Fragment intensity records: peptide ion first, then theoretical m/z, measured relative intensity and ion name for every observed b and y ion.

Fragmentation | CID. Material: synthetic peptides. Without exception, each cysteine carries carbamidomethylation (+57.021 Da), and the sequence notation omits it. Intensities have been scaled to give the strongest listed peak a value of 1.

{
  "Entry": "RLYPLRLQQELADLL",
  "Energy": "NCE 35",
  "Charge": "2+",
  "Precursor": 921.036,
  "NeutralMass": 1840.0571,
  "mz": [270.192,360.213,431.250,433.256,520.822,530.309,544.334,584.851,599.843,643.393,649.372,673.377,704.912,705.914,741.433,786.443,798.946,799.494,842.985,855.489,912.578,929.494,1040.636,1042.578,1168.695,1198.679,1297.738,1311.763,1408.816,1410.822,1481.859,1571.879,1596.886,1684.963,1709.970],
  "abundance": [0.01,0.01,0.01,0.02,0.01,0.01,0.01,0.02,0.01,0.01,0.09,0.01,0.01,0.02,0.06,0.01,1.00,0.54,0.01,0.06,0.03,0.01,0.01,0.01,0.01,0.01,0.01,0.01,0.01,0.01,0.01,0.01,0.01,0.01,0.01],
  "ion": ["b2","y3","y4","b3","b8 2+","b4","y5","b9 2+","y10 2+","b5","b10 2+","y6","y12 2+","b11 2+","b12 2+","y13 2+","b13 2+","b6","y14 2+","b14 2+","b7","y8","b8","y9","b9","y10","b10","y11","y12","b11","b12","y13","b13","y14","b14"]
}

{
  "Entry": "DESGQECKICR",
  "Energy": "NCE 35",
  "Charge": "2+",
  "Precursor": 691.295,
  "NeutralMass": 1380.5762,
  "mz": [245.077,332.109,335.150,389.130,433.205,448.234,497.234,517.189,524.224,525.745,569.261,576.329,604.240,633.782,646.231,736.359,806.262,865.402,934.357,993.460,1047.441,1050.482,1137.514,1207.472],
  "abundance": [0.05,0.03,0.19,0.01,0.01,0.21,0.03,0.03,0.01,0.22,1.00,0.12,0.01,0.68,0.08,0.33,0.02,0.28,0.03,0.05,0.10,0.08,0.06,0.03],
  "ion": ["b2","b3","y2","b4","y6 2+","y3","y7 2+","b5","b9 2+","y8 2+","y9 2+","y4","b10 2+","y10 2+","b6","y5","b7","y6","b8","y7","b9","y8","y9","b10"]
}

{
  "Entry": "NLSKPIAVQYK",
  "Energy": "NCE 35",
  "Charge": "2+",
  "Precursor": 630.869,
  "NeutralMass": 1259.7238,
  "mz": [228.134,310.176,315.166,327.203,361.216,409.742,412.255,438.235,443.261,473.790,476.285,517.306,537.303,540.314,557.816,573.848,608.340,653.398,721.424,724.435,818.477,823.504,946.572,951.562,1033.604,1114.625,1146.688],
  "abundance": [0.12,0.05,0.05,0.01,0.01,0.03,0.01,0.04,0.01,0.05,0.01,0.13,0.04,0.01,0.01,0.05,0.06,0.01,0.02,0.04,1.00,0.05,0.12,0.07,0.25,0.04,0.01],
  "ion": ["b2","y2","b3","b6 2+","y6 2+","y7 2+","b8 2+","y3","b4","y8 2+","b9 2+","y9 2+","y4","b5","b10 2+","y10 2+","y5","b6","y6","b7","y7","b8","y8","b9","y9","b10","y10"]
}

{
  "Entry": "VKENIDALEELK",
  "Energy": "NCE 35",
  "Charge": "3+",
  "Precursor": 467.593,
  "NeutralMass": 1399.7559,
  "mz": [147.113,179.110,195.123,228.171,236.132,260.197,292.674,316.187,350.187,351.705,357.213,385.706,389.239,409.219,442.248,471.256,506.769,518.282,522.782,571.290,584.340,587.304,627.832,631.366,651.351,699.367,702.403,770.404,817.430,883.488,930.514,1012.531,1141.573],
  "abundance": [0.02,0.01,0.01,0.05,0.01,0.09,0.08,0.17,0.57,0.14,0.01,0.14,0.11,0.17,0.09,0.02,0.03,1.00,0.01,0.07,0.13,0.06,0.03,0.38,0.10,0.11,0.39,0.19,0.21,0.02,0.01,0.01,0.01],
  "ion": ["y1","b3 2+","y3 2+","b2","b4 2+","y2","b5 2+","y5 2+","b6 2+","y6 2+","b3","b7 2+","y3","y7 2+","b8 2+","b4","b9 2+","y4","y9 2+","b10 2+","b5","y10 2+","b11 2+","y5","y11 2+","b6","y6","b7","y7","b8","y8","b9","b10"]
}

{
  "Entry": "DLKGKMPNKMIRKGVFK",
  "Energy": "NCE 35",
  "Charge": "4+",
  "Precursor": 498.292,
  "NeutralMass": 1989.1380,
  "mz": [147.113,179.110,181.448,193.460,197.128,225.128,229.118,245.494,257.479,283.189,294.181,337.189,338.192,357.213,367.737,369.567,381.872,385.715,393.250,407.581,414.235,419.567,424.279,439.932,442.737,450.271,483.612,489.799,506.784,514.299,526.311,533.306,542.330,545.318,553.847,566.329,578.366,610.868,615.351,625.711,628.846,659.395,673.370,724.915,734.467,770.423,788.963,799.455,817.473,847.551,881.521,884.466,978.592,1012.561,1106.687,1220.730,1317.782],
  "abundance": [0.03,0.01,0.01,0.01,0.02,0.02,0.05,0.02,0.01,0.01,0.03,0.04,0.01,0.01,0.01,0.02,0.02,0.01,0.01,0.01,0.03,0.02,0.03,0.28,0.04,0.07,0.18,1.00,0.03,0.03,0.06,0.04,0.07,1.00,0.11,0.12,0.06,0.12,0.60,0.09,0.03,0.44,0.08,0.20,0.03,0.01,0.01,0.01,0.17,0.01,0.01,0.01,0.01,0.01,0.01,0.01,0.01],
  "ion": ["y1","b3 2+","b5 3+","y5 3+","y3 2+","b6 3+","b2","y6 3+","b7 3+","y7 3+","y2","b6 2+","b9 3+","b3","y6 2+","y9 3+","b10 3+","b7 2+","y3","y10 3+","b4","b11 3+","y7 2+","y11 3+","b8 2+","y4","y12 3+","y8 2+","b9 2+","b13 3+","y13 3+","b14 3+","b5","y14 3+","y9 2+","b15 3+","y5","y10 2+","b16 3+","y16 3+","b11 2+","y11 2+","b6","y12 2+","y6","b7","y13 2+","b14 2+","y14 2+","y7","y15 2+","b8","y8","b9","y9","y10","y11"]
}

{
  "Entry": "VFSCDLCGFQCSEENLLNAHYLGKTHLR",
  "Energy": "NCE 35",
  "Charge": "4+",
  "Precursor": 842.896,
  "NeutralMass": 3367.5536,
  "mz": [247.144,288.203,327.706,334.176,356.217,375.549,399.228,425.262,437.242,474.937,494.207,494.290,512.632,526.310,550.646,562.820,593.660,598.338,609.234,636.674,654.405,655.360,665.685,711.902,722.318,768.444,824.510,825.465,882.348,889.987,939.370,948.424,954.508,959.125,982.107,987.573,998.024,1027.793,1065.488,1086.438,1124.632,1142.069,1191.501,1195.669,1214.497,1215.603,1244.114,1273.033,1309.712,1374.528,1422.796,1438.184,1590.602,1778.966,1833.688],
  "abundance": [0.04,0.02,0.03,0.08,0.02,0.01,0.01,0.07,0.01,0.01,0.07,0.07,0.05,0.09,0.07,0.12,0.11,0.03,0.11,0.04,0.06,0.31,0.05,0.77,0.35,0.31,0.19,1.00,0.27,0.64,0.19,0.06,0.46,0.45,0.02,0.05,0.82,0.02,0.04,0.24,0.01,0.35,0.02,0.01,0.14,0.12,0.04,0.02,0.01,0.02,0.01,0.01,0.02,0.01,0.01],
  "ion": ["b2","y2","y5 2+","b3","y6 2+","y9 3+","y10 3+","y3","y11 3+","y12 3+","b4","y8 2+","y13 3+","y4","y14 3+","y9 2+","y15 3+","y10 2+","b5","y16 3+","y5","y11 2+","y17 3+","y12 2+","b6","y13 2+","y7","y14 2+","b7","y15 2+","b8","b24 3+","y16 2+","y24 3+","b25 3+","y8","y17 2+","b26 3+","b27 3+","b9","y9","y19 2+","b20 2+","y10","b10","y20 2+","y21 2+","b21 2+","y11","b11","y12","y24 2+","b13","y15","b15"]
}

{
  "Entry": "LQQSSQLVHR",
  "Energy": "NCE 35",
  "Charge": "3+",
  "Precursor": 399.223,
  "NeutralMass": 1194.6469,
  "mz": [156.593,175.119,206.127,242.150,262.669,312.178,326.698,370.208,370.214,411.246,413.730,457.241,477.759,511.275,524.330,541.789,544.273,652.389,672.331,739.421,785.415,826.453],
  "abundance": [0.01,0.03,0.02,0.25,0.02,0.09,0.01,0.06,0.06,0.12,0.15,0.01,1.00,0.01,0.09,0.17,0.01,0.01,0.04,0.01,0.02,0.01],
  "ion": ["y2 2+","y1","y3 2+","b2","y4 2+","y2","y5 2+","b3","y6 2+","y3","y7 2+","b4","y8 2+","b9 2+","y4","y9 2+","b5","y5","b6","y6","b7","y7"]
}

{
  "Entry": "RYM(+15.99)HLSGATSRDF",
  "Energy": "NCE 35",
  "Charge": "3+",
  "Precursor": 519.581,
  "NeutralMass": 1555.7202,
  "mz": [166.086,219.111,234.107,262.627,281.113,302.637,313.151,320.172,359.179,377.180,402.695,420.696,431.205,437.214,466.724,467.207,477.238,524.246,545.767,560.764,604.266,619.285,625.294,696.328,696.331,700.817,717.350,753.353,804.382,840.385,861.404,932.441,953.469],
  "abundance": [0.03,0.01,0.01,0.01,0.11,0.40,0.04,0.01,0.56,0.02,0.62,0.03,0.24,0.31,0.38,0.38,0.11,0.04,0.04,0.01,0.97,0.01,0.24,0.17,0.17,0.01,0.05,0.51,0.01,1.00,0.01,0.01,0.03],
  "ion": ["y1","y3 2+","b3 2+","y4 2+","y2","b4 2+","y5 2+","b2","b5 2+","y7 2+","b6 2+","y8 2+","b7 2+","y3","b8 2+","b3","y9 2+","y4","y10 2+","b10 2+","b4","y11 2+","y5","b12 2+","y6","y12 2+","b5","y7","b6","y8","b7","b8","y9"]
}

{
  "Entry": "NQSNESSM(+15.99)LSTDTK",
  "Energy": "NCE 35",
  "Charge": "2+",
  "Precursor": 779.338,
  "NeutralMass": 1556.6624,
  "mz": [243.109,248.160,330.141,363.187,406.197,444.184,464.235,493.229,551.267,557.750,573.226,658.288,660.258,664.351,722.317,747.290,811.387,894.326,898.419,985.451,1007.410,1094.442,1114.493,1195.490,1228.536,1310.516,1315.568,1411.564],
  "abundance": [0.19,0.17,0.05,0.17,0.01,0.05,0.36,0.01,0.77,0.02,0.38,0.05,0.09,0.39,0.10,0.32,0.18,0.08,0.42,0.78,0.21,0.15,0.32,0.05,0.36,0.30,1.00,0.05],
  "ion": ["b2","y2","b3","y3","y7 2+","b4","y4","y9 2+","y5","y10 2+","b5","y12 2+","b6","y6","y13 2+","b7","y7","b8","y8","y9","b9","b10","y10","b11","y11","b12","y12","b13"]
}

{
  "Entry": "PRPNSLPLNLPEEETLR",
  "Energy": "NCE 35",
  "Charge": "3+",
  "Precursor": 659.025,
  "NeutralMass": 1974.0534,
  "mz": [195.129,233.132,254.161,288.203,324.172,333.190,351.214,381.716,389.251,437.219,438.259,465.257,493.761,495.280,518.293,550.783,551.822,552.289,600.348,607.325,647.336,665.373,712.393,729.391,755.909,762.426,776.378,793.912,844.436,861.457,873.431,875.510,900.978,939.508,986.515,989.553,1100.558,1102.637,1213.642,1310.695],
  "abundance": [0.01,0.01,0.02,0.01,0.02,0.02,0.01,0.06,0.02,0.55,0.14,0.01,0.11,0.19,0.04,0.07,0.83,0.51,0.06,0.02,0.18,0.11,0.01,0.04,0.03,0.01,0.05,0.04,0.03,0.03,1.00,0.20,0.06,0.01,0.06,0.07,0.06,0.21,0.01,0.02],
  "ion": ["y3 2+","b4 2+","b2","y2","y5 2+","b6 2+","b3","b7 2+","y3","y7 2+","b8 2+","b4","y8 2+","b9 2+","y4","y9 2+","b10 2+","b5","b11 2+","y10 2+","y5","b6","y12 2+","b13 2+","y13 2+","b7","y6","b14 2+","b15 2+","y15 2+","y7","b8","b16 2+","y16 2+","y8","b9","y9","b10","y10","y11"]
}